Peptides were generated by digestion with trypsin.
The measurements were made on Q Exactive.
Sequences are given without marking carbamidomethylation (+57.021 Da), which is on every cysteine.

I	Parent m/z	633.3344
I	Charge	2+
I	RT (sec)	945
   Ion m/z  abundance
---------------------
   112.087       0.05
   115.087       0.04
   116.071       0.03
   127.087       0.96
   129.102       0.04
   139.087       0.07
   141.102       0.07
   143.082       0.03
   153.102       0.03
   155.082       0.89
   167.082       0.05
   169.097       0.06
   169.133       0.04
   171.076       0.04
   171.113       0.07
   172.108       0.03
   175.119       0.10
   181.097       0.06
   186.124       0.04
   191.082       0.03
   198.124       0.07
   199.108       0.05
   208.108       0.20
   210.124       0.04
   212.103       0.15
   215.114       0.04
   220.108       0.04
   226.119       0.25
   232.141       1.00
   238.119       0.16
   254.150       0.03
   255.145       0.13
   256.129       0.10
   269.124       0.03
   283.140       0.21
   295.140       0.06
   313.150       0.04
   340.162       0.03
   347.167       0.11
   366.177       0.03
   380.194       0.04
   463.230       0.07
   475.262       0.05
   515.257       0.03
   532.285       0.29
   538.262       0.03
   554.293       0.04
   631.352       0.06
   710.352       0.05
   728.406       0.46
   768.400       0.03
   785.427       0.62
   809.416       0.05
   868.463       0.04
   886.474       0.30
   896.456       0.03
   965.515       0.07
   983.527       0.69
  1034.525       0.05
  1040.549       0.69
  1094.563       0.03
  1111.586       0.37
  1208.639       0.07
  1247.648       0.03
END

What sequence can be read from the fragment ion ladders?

At charge 2+, a precursor m/z of 633.3344 gives a neutral mass of 1264.654 Da.

From the C-terminus, the y series, with water plus one proton (19.018) as its origin:
y1 175.119: +156.101 = R
y2 232.141: +57.022 = G
y3 347.167: +115.026 = D
y4 475.262: +128.095 = K
y5 532.285: +57.023 = G
y6 631.352: +99.067 = V
y7 728.406: +97.054 = P
y8 785.427: +57.021 = G
y9 886.474: +101.047 = T
y10 983.527: +97.053 = P
y11 1040.549: +57.022 = G
y12 1111.586: +71.037 = A
y13 1208.639: +97.053 = P
Last y -> MH+ (whole peptide): 57.02 = G

b ladder, starting at 1.007 for a proton, read from the N-terminus:
b2 155.082: +154.075 = tentatively G + P, order unknown
b3 226.119: +71.037 = A
b4 283.140: +57.021 = G
b5 380.194: +97.054 = P
b7 538.262: +158.068 = tentatively A + S, or G + T, order unknown
b? 1034.525: +496.263 = an unassigned stretch
End of the b ladder to MH+ - H2O: 213.13 = tentatively G + R, or N + V, order unknown

Spectrum assigned to GPAGPTGPVGKDGR (calc. 1264.652 Da).

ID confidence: high, 99%
Peak identities:
* 175.12 = y1
* 232.14 = y2
* 347.17 = y3
* 475.26 = y4
* 532.29 = y5
* 631.35 = y6
* 728.41 = y7
* 785.43 = y8
* 886.47 = y9
* 983.53 = y10
* 1040.55 = y11
* 1111.59 = y12
* 1208.64 = y13
* 155.08 = b2
* 226.12 = b3
* 283.14 = b4
* 380.19 = b5
* 538.26 = b7
* 1034.53 = b12
* 215.11 = y2-17
* 515.26 = y5-17
* 768.40 = y8-17
* 868.46 = y9-18
* 965.52 = y10-18
* 1094.56 = y12-17
* 208.11 = b3-18
* 463.23 = b6-18
* 127.09 = a2
* 198.12 = a3
* 255.15 = a4
* 141.10 = int(PA-28)
* 169.10 = int(PA)
* 171.11 = int(PT-28)
* 181.10 = int(PT-18)
* 186.12 = int(GK)
* 199.11 = int(PT)
* 238.12 = int(GPT-18)
* 254.15 = int(GPV)
* 256.13 = int(GPT)
* 313.15 = int(GPTG)
* 554.29 = int(PVGKDG)
* 112.09 = immonium R-17